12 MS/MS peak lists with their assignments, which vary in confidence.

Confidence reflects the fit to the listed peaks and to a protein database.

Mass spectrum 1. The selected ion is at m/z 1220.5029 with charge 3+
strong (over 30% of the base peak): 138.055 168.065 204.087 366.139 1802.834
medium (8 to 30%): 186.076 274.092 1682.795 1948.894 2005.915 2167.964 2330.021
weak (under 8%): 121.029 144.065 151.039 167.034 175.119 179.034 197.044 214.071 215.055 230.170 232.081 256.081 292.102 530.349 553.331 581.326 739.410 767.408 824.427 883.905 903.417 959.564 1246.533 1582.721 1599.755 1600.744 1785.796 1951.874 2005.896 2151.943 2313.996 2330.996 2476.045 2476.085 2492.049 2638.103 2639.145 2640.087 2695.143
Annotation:
- y1+, 175.119
- b3+, 581.326
- b4+, 767.408
- b5+, 824.427
- a3+, 553.331
- a4+, 739.410
- oxonium HexNAc fragment, 138.055
- oxonium HexNAc fragment, 144.065
- oxonium HexNAc-2H2O, 168.065
- oxonium HexNAc-H2O, 186.076
- oxonium HexNAc, 204.087
- oxonium NeuAc-H2O, 274.092
- oxonium NeuAc, 292.102
- oxonium HexHexNAc, 366.139
- Y5++, 1246.533
- Y0+, 1599.755
- Y1+, 1802.834
- Y1+Fuc+, 1948.894
- Y2+, 2005.915
- Y2+Fuc+, 2151.943
- Y3+, 2167.964
- Y4+, 2330.021
- Y5+, 2492.049
- intact tag, 230.170
Candidate sequences:
1) (+229.16)-FGFWGPN(+2059.73)C(+57.02)TER | 0.90

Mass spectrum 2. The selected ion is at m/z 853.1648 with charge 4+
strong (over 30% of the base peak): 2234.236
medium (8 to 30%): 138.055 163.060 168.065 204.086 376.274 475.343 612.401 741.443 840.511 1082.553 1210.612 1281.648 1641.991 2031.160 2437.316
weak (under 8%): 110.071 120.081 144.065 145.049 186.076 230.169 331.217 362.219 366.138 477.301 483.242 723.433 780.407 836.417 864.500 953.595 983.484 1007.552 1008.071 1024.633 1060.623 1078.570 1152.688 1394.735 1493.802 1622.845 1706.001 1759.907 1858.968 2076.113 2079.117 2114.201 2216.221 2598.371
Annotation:
- y1+, 376.274
- y2+, 475.343
- y3+, 612.401
- y4+, 741.443
- y5+, 840.511
- y6+, 953.595
- y6++, 477.301
- y7+, 1024.633
- y8+, 1152.688
- b1+, 331.217
- b5+, 780.407
- b8+, 1078.570
- y4-H2O+, 723.433
- y4-H2O++, 362.219
- oxonium HexNAc fragment, 138.055
- oxonium HexNAc fragment, 144.065
- oxonium HexNAc-2H2O, 168.065
- oxonium HexNAc-H2O, 186.076
- oxonium HexNAc, 204.086
- oxonium HexHexNAc, 366.138
- Y0+, 2031.160
- Y1+, 2234.236
- Y2+, 2437.316
- immonium H, 110.071
- immonium F, 120.081
- intact tag, 230.169
Candidate sequences:
1) (+229.16)-TN(+1378.48)STFVQALVEHVK(+229.16) | 0.90

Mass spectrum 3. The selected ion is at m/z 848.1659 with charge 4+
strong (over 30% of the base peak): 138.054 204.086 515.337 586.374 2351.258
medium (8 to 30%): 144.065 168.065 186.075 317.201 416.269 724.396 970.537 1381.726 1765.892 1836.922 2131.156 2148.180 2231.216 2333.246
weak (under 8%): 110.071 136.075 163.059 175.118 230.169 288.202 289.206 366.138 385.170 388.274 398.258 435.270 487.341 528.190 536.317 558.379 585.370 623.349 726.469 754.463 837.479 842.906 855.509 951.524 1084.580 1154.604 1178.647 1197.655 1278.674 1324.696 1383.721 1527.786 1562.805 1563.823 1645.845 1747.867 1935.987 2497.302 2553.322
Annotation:
- y1+, 175.118
- y2+, 288.202
- y3+, 435.270
- y4+, 536.317
- y5+, 623.349
- y6+, 724.396
- y7+, 837.479
- y8+, 951.524
- y11+, 1178.647
- y15+, 1562.805
- b1+, 317.201
- b2+, 416.269
- b3+, 515.337
- b4+, 586.374
- b6+, 754.463
- b7+, 855.509
- b8+, 970.537
- b10+, 1084.580
- b11+, 1197.655
- b2-H2O+, 398.258
- a1+, 289.206
- a2+, 388.274
- a3+, 487.341
- a4+, 558.379
- a6+, 726.469
- oxonium HexNAc fragment, 138.054
- oxonium HexNAc fragment, 144.065
- oxonium HexNAc-2H2O, 168.065
- oxonium HexNAc-H2O, 186.075
- oxonium HexNAc, 204.086
- oxonium HexHexNAc, 366.138
- oxonium Hex2HexNAc, 528.190
- Y0+, 2148.180
- Y1+, 2351.258
- Y1+Fuc+, 2497.302
- PATD internal, 385.170
- intact tag, 230.169
Candidate sequences:
1) (+229.16)-SVVAPATDGGLN(+1241.45)LTSTFLR | 0.90

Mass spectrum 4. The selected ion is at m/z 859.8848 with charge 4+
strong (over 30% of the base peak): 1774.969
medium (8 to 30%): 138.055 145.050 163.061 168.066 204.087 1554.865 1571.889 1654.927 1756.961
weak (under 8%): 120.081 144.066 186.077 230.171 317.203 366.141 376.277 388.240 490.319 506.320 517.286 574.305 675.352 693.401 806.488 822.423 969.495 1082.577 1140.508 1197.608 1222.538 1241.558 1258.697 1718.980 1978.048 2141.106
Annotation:
- y1+, 376.277
- y2+, 490.319
- b1+, 317.203
- b2+, 388.240
- b3+, 517.286
- b4+, 574.305
- b5+, 675.352
- b6+, 822.423
- b7+, 969.495
- b8+, 1082.577
- oxonium HexNAc fragment, 138.055
- oxonium HexNAc fragment, 144.066
- oxonium HexNAc-2H2O, 168.066
- oxonium HexNAc-H2O, 186.077
- oxonium HexNAc, 204.087
- oxonium HexHexNAc, 366.141
- Y0+, 1571.889
- Y1+, 1774.969
- Y2+, 1978.048
- immonium F, 120.081
- intact tag, 230.171
Candidate sequences:
1) (+229.16)-SAEGTFFIN(+1864.63)K(+229.16) | 0.90

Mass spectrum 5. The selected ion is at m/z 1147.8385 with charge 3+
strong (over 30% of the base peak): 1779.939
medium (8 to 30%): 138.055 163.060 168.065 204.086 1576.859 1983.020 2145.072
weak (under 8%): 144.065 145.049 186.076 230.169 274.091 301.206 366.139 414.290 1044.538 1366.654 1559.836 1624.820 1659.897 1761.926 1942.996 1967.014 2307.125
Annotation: none made
Candidate sequences: no peptide assigned

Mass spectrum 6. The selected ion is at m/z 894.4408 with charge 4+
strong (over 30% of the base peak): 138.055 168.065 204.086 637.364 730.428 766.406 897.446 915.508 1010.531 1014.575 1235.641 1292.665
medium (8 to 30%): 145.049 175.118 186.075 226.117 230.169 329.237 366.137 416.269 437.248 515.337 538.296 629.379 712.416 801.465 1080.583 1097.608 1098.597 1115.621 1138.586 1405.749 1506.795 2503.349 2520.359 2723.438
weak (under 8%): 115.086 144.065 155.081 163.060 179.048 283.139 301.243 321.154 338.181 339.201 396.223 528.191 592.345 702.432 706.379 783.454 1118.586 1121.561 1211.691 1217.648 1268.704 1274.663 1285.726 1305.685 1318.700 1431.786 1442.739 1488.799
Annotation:
- y1+, 175.118
- y2+, 338.181
- y3+, 437.248
- y4+, 538.296
- y5+, 637.364
- y6+, 766.406
- y7+, 897.446
- y8+, 1010.531
- y9+, 1138.586
- y10+, 1235.641
- y11+, 1292.665
- y12+, 1405.749
- y13+, 1506.795
- b1+, 329.237
- b2+, 416.269
- b3+, 515.337
- b4+, 629.379
- b5+, 730.428
- b6+, 801.465
- b7+, 915.508
- b8+, 1014.575
- b9+, 1115.621
- b11+, 1285.726
- y2-NH3+, 321.154
- y9-NH3+, 1121.561
- b5-H2O+, 712.416
- b6-H2O+, 783.454
- b9-H2O+, 1097.608
- b9-NH3+, 1098.597
- b11-NH3+, 1268.704
- a1+, 301.243
- a5+, 702.432
- oxonium HexNAc fragment, 138.055
- oxonium HexNAc fragment, 144.065
- oxonium HexNAc-2H2O, 168.065
- oxonium HexNAc-H2O, 186.075
- oxonium HexNAc, 204.086
- oxonium HexHexNAc, 366.137
- oxonium Hex2HexNAc, 528.191
- Y0+, 2520.359
- Y1+, 2723.438
- GP internal, 155.081
- PQ internal, 226.117
- GPQ internal, 283.139
- PQL internal, 339.201
- LGPQ internal, 396.223
- intact tag, 230.169
Candidate sequences:
1) (+229.16)-VSVNTAN(+1054.37)VTLGPQLMEVTVYR | 0.90

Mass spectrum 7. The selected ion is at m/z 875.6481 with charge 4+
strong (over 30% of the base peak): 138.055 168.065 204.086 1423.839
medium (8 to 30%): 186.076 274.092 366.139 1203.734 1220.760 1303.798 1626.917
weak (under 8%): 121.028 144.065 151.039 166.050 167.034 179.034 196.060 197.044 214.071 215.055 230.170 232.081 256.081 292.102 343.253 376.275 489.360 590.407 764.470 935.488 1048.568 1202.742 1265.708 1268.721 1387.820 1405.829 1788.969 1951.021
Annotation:
- y1+, 376.275
- y2+, 489.360
- y3+, 590.407
- y5+, 764.470
- b1+, 343.253
- oxonium HexNAc fragment, 138.055
- oxonium HexNAc fragment, 144.065
- oxonium HexNAc-2H2O, 168.065
- oxonium HexNAc-H2O, 186.076
- oxonium HexNAc, 204.086
- oxonium NeuAc-H2O, 274.092
- oxonium NeuAc, 292.102
- oxonium HexHexNAc, 366.139
- Y0+, 1220.760
- Y1+, 1423.839
- Y2+, 1626.917
- Y3+, 1788.969
- Y4+, 1951.021
- intact tag, 230.170
Candidate sequences:
1) (+229.16)-LN(+2278.81)SSTIK(+229.16) | 0.90

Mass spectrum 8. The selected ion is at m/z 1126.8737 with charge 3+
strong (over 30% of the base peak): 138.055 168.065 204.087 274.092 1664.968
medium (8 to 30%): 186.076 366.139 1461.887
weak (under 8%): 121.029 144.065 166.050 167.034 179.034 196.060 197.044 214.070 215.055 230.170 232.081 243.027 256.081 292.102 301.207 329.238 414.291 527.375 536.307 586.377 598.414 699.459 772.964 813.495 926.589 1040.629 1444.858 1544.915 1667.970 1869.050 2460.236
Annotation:
- y2+, 536.307
- b1+, 301.207
- b2+, 414.291
- b3+, 527.375
- b4+, 598.414
- b7+, 926.589
- oxonium HexNAc fragment, 138.055
- oxonium HexNAc fragment, 144.065
- oxonium HexNAc-2H2O, 168.065
- oxonium HexNAc-H2O, 186.076
- oxonium HexNAc, 204.087
- oxonium HexHexNAc, 366.139
- Y0+, 1461.887
- Y1+, 1664.968
- intact tag, 230.170
Candidate sequences:
1) (+229.16)-AIIANLTC(+57.02)K(+229.16) plus an N-glycan near 1915 Da; its composition is open, taking the precursor as the M+2 isotope peak | 0.90

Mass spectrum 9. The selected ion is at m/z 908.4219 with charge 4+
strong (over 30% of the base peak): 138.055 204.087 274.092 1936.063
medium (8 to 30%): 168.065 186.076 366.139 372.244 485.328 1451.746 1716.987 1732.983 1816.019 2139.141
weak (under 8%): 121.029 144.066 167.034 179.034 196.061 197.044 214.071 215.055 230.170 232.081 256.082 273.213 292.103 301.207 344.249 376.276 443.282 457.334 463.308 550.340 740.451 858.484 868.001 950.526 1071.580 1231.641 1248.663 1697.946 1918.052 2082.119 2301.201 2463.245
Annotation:
- y1+, 376.276
- y2+, 463.308
- y3+, 550.340
- y10+, 1248.663
- b1+, 301.207
- b2+, 372.244
- b3+, 485.328
- b6+, 740.451
- y10-NH3+, 1231.641
- a1+, 273.213
- a2+, 344.249
- a3+, 457.334
- oxonium HexNAc fragment, 138.055
- oxonium HexNAc fragment, 144.066
- oxonium HexNAc-2H2O, 168.065
- oxonium HexNAc-H2O, 186.076
- oxonium HexNAc, 204.087
- oxonium NeuAc-H2O, 274.092
- oxonium NeuAc, 292.103
- oxonium HexHexNAc, 366.139
- Y0+, 1732.983
- Y1+, 1936.063
- Y1+Fuc+, 2082.119
- Y2+, 2139.141
- Y3+, 2301.201
- Y4+, 2463.245
- intact tag, 230.170
Candidate sequences:
1) (+229.16)-AAIPSALDTN(+1897.68)SSK(+229.16) | 0.90

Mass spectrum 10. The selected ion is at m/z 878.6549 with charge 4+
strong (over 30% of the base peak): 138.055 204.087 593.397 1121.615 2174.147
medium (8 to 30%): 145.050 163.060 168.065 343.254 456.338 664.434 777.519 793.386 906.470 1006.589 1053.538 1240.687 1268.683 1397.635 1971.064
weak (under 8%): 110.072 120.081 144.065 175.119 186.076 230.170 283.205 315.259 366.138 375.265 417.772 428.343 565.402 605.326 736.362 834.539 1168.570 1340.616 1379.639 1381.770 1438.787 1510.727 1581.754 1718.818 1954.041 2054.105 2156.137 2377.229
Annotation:
- y1+, 175.119
- b1+, 343.254
- b2+, 456.338
- b3+, 593.397
- b4+, 664.434
- b5+, 777.519
- b6+, 834.539
- b6++, 417.772
- b8+, 1006.589
- b9+, 1121.615
- b10+, 1268.683
- b11+, 1381.770
- b12+, 1438.787
- a1+, 315.259
- a2+, 428.343
- a3+, 565.402
- a10+, 1240.687
- oxonium HexNAc fragment, 138.055
- oxonium HexNAc fragment, 144.065
- oxonium HexNAc-2H2O, 168.065
- oxonium HexNAc-H2O, 186.076
- oxonium HexNAc, 204.087
- oxonium HexHexNAc, 366.138
- Y0+, 1971.064
- Y1+, 2174.147
- Y2+, 2377.229
- immonium H, 110.072
- immonium F, 120.081
- intact tag, 230.170
Candidate sequences:
1) (+229.16)-LLHALGGDDFLGMLN(+1540.53)R | 0.90

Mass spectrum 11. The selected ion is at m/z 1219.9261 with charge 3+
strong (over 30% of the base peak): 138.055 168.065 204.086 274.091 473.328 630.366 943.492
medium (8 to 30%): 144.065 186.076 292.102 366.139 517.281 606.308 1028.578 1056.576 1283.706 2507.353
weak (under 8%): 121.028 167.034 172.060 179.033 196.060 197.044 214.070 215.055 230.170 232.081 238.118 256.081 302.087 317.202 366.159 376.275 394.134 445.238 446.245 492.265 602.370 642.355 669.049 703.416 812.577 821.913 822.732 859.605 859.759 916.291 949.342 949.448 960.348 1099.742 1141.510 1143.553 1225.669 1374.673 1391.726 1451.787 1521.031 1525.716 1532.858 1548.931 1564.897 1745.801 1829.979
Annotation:
- y1+, 376.275
- y2+, 473.328
- y3+, 602.370
- y4+, 703.416
- y7+, 1028.578
- y10+, 1283.706
- y10++, 642.355
- y12+, 1451.787
- b1+, 317.202
- b2+, 446.245
- b3+, 517.281
- b4+, 630.366
- b7+, 943.492
- b8+, 1056.576
- oxonium HexNAc fragment, 138.055
- oxonium HexNAc fragment, 144.065
- oxonium HexNAc-2H2O, 168.065
- oxonium HexNAc-H2O, 186.076
- oxonium HexNAc, 204.086
- oxonium NeuAc-H2O, 274.091
- oxonium NeuAc, 292.102
- oxonium HexHexNAc, 366.139
- Y0+, 2507.353
- intact tag, 230.170
Candidate sequences:
1) (+229.16)-SEALPTDLPAPSAPDLTEPK(+229.16), carrying O-linked sugar of composition HexNAc2Hex1NeuAc2 (+1150.402 Da) at an undetermined site | 0.90

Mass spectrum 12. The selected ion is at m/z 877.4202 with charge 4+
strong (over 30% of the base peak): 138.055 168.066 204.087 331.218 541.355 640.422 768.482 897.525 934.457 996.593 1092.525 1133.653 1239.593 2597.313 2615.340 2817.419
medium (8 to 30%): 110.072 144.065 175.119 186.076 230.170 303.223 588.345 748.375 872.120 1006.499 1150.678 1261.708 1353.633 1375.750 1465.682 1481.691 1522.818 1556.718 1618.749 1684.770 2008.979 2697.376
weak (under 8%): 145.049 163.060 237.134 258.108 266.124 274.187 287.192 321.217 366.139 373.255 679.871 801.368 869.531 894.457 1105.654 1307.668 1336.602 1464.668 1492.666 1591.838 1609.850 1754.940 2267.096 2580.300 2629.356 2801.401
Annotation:
- y1+, 175.119
- y2+, 274.187
- y3+, 373.255
- y5+, 588.345
- y6+, 748.375
- y7+, 934.457
- y9+, 1092.525
- y10+, 1239.593
- y11+, 1353.633
- y12+, 1481.691
- y13+, 1618.749
- b1+, 331.218
- b3+, 541.355
- b4+, 640.422
- b5+, 768.482
- b6+, 897.525
- b7+, 996.593
- b8+, 1133.653
- b9+, 1261.708
- b10+, 1375.750
- b11+, 1522.818
- b12+, 1609.850
- y11-NH3+, 1336.602
- y12-NH3+, 1464.668
- y13-NH3++, 801.368
- y19-NH3+, 2267.096
- b10-NH3++, 679.871
- b12-H2O+, 1591.838
- b15-H2O+, 2008.979
- a1+, 303.223
- a6+, 869.531
- a8+, 1105.654
- oxonium HexNAc fragment, 138.055
- oxonium HexNAc fragment, 144.065
- oxonium HexNAc-2H2O, 168.066
- oxonium HexNAc-H2O, 186.076
- oxonium HexNAc, 204.087
- oxonium HexHexNAc, 366.139
- Y0+++, 872.120
- Y0++, 1307.668
- Y1+, 2817.419
- VH internal, 237.134
- QE internal, 258.108
- HQ internal, 266.124
- immonium H, 110.072
- intact tag, 230.170
- y12-NH3+ M+1, 1465.682
Candidate sequences:
1) (+229.16)-TPLVQEVHQN(+892.32)FSAWC(+57.02)SQVVR | 0.90

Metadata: Origin (species): Homo sapiens. Enzyme used for proteolysis: trypsin. MS used: Q Exactive. These are deconvoluted peaks, so an ion of higher charge, the precursor included, can appear at its 1+ m/z.